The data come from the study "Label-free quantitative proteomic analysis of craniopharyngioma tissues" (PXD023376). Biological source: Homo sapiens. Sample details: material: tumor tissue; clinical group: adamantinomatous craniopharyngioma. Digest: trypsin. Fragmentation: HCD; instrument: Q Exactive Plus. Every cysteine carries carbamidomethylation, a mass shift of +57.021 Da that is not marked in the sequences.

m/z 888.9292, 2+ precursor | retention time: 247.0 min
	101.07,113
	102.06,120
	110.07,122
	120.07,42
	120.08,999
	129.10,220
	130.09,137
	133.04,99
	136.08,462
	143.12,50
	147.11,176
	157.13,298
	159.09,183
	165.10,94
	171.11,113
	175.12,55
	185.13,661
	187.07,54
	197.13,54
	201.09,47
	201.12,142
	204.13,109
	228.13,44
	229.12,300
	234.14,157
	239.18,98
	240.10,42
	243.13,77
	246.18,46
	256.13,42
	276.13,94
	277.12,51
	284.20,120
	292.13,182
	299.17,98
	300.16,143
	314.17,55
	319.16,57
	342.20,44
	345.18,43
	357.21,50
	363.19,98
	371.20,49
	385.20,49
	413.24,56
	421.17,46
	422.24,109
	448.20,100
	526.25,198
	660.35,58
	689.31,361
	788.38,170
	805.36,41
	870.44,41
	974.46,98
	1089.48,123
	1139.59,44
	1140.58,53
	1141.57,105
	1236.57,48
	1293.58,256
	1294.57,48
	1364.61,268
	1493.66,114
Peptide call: LAVEAGFDWVYYESK
Assignment confidence: confident, 99%
PTMs: none
Chemical formula: C85H117N17O25
Theoretical neutral mass: 1775.8407 Da
Precursor error: +1.8 ppm
Explained peaks: 147.11 (y1), 234.14 (y2), 363.19 (y3), 526.25 (y4), 689.31 (y5), 788.38 (y6), 974.46 (y7), 1089.48 (y8), 1236.57 (y9), 1293.58 (y10), 1364.61 (y11), 1493.66 (y12), 185.13 (b2), 284.20 (b3), 413.24 (b4), 129.10 (y1-18), 130.09 (y1-17), 345.18 (y3-18), 157.13 (a2), 143.12 (internal AV-28), 171.11 (internal AV), 201.09 (internal EA), 201.12 (internal VE-28), 229.12 (internal VE), 276.13 (internal AGF), 300.16 (internal AVE), 371.20 (internal AVEA), 102.06 (Imm-E), 120.08 (Imm-F), 136.08 (Imm-Y), 159.09 (Imm-W)